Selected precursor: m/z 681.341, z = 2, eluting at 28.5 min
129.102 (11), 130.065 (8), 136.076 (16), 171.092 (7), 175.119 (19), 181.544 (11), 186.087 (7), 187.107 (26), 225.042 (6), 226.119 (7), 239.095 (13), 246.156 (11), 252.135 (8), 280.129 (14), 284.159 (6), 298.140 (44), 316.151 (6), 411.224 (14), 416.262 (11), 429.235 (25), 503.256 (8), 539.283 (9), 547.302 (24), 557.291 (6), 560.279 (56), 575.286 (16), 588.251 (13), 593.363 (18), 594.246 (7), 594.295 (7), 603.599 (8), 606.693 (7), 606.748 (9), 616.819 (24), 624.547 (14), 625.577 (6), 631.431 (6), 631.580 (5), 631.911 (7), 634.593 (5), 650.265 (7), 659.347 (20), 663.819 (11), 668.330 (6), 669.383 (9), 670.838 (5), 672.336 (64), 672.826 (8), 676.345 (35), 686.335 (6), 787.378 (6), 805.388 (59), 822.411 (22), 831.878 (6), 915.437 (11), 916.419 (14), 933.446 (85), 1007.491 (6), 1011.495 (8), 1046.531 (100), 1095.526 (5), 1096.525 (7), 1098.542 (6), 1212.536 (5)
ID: EK(cm)LQEEMLQR (prob. 75%)
Peak labels: 175.119 (y1+), 416.262 (y3+), 547.302 (y4+), 676.345 (y5+), 805.388 (y6+), 933.446 (y7+), 1046.531 (y8+), 616.819 (y9++), 316.151 (b2+), 429.235 (b3+), 557.291 (b4+), 686.335 (b5+), 787.378 (y6-H2O+), 915.437 (y7-H2O+), 916.419 (y7-NH3+), 298.140 (b2-H2O+), 411.224 (b3-H2O+), 539.283 (b4-H2O+), 668.330 (b5-H2O+), 672.336 (precursor-H2O++), 672.826 (precursor-NH3++)

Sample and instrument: Sample organism: Homo sapiens. Sample details: strain: JVM2; material: nuclear protein extract; genotype: BioID2 only (control); treatment: doxycycline 0.1 ug/mL and biotin 50 uM; time: 24 h; extract: streptavidin pull-down of biotinylated proteins. Proteolysis was carried out with trypsin. Fragmentation by HCD; spectra measured on Orbitrap Fusion Lumos.